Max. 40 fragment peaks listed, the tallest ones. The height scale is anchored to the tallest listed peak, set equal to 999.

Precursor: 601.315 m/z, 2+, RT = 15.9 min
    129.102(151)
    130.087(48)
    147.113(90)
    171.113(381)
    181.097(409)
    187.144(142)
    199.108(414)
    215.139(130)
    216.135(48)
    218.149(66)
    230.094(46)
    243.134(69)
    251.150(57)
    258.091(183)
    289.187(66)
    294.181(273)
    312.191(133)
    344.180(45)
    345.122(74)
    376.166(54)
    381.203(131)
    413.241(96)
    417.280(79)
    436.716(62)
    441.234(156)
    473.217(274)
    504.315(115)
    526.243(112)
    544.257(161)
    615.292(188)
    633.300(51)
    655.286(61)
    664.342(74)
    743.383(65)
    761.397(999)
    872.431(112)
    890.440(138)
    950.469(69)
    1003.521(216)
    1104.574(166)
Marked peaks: 147.113 is y1 +K, 218.149 is y2 +A, 289.187 is y3 +A, 417.280 is y4 +K, 504.315 is y5 +S, 664.342 is y6 +C[Carbamidomethyl], 761.397 is y7 +P, 381.203 is y7++, 890.440 is y8 +E, 1003.521 is y9 +L, 1104.574 is y10 +T, 199.108 is b2 +PT, 312.191 is b3 +L, 441.234 is b4 +E, 129.102 is y1-H2O, 130.087 is y1-NH3, 743.383 is y7-H2O, 872.431 is y8-H2O, 436.716 is y8-H2O++, 181.097 is b2-H2O, 294.181 is b3-H2O, 171.113 is a2, 413.241 is a4, 187.144 is TL-CO internal, 215.139 is TL internal, 216.135 is SK internal, 230.094 is PC[Carbamidomethyl]-CO internal, 243.134 is LE internal, 258.091 is PC[Carbamidomethyl] internal, 344.180 is TLE internal, 345.122 is PC[Carbamidomethyl]S internal, 376.166 is C[Carbamidomethyl]SK internal, 473.217 is PC[Carbamidomethyl]SK internal, 544.257 is PC[Carbamidomethyl]SKA internal, 615.292 is PC[Carbamidomethyl]SKAA internal
Top candidate: PTLEPC[Carbamidomethyl]SKAAK, very strong, 99%
Modified residues: carbamidomethylation on C6; Bonds covered: 10 of 10

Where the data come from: Sample conditions: run type: standard. Fragment ions were generated by HCD. Material: synthetic peptides.